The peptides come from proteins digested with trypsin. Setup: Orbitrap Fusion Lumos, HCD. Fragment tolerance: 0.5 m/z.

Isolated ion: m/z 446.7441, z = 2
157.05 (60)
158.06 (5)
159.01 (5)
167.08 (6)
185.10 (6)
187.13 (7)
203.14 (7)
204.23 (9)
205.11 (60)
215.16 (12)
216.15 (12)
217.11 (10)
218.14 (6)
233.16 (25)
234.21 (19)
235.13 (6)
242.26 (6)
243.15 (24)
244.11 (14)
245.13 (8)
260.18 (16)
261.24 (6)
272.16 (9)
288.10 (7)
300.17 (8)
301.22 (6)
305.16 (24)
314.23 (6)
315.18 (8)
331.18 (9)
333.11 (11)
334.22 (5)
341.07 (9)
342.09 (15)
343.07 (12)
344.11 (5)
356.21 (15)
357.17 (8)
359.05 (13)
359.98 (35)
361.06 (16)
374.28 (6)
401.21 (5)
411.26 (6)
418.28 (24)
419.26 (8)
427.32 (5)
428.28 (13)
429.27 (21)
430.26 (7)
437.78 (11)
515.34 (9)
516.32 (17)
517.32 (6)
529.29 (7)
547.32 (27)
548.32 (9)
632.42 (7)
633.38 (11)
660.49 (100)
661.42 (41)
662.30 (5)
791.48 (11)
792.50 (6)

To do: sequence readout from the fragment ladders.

Precursor record: m/z 446.7441 | charge 2+ | neutral mass 891.474 Da.

y ions read from the C-terminal end; the starting point is water plus a proton (19.018):
y2 234.21: +215.19 = a gap that fits K/Q + S, or N + T (order open)
y3 305.16: +70.95 = A
y4 418.28: +113.12 = L/I
y5 547.32: +129.04 = E
y6 660.49: +113.17 = L/I
y7 791.48: +130.99 = M
From the final y ion to the full peptide (MH+): 101.00 = T

Reading, N- to C-terminus: TMLELA<gap 215.19> (unresolved stretches are given as masses). L is written for L/I.

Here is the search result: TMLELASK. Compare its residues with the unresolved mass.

215.19: SK, 215.127 by calculation
Total: 891.474 Da calculated, 891.474 Da from the precursor.

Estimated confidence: very strong
Explained peaks:
234.21: y2
305.16: y3
418.28: y4
547.32: y5
660.49: y6
791.48: y7
233.16: b2
401.21: y4-NH3
529.29: y5-H2O
215.16: b2-H2O
205.11: a2
437.78: precursor-H2O 2+
419.26: y4 isotope
548.32: y5 isotope
661.42: y6 isotope
792.50: y7 isotope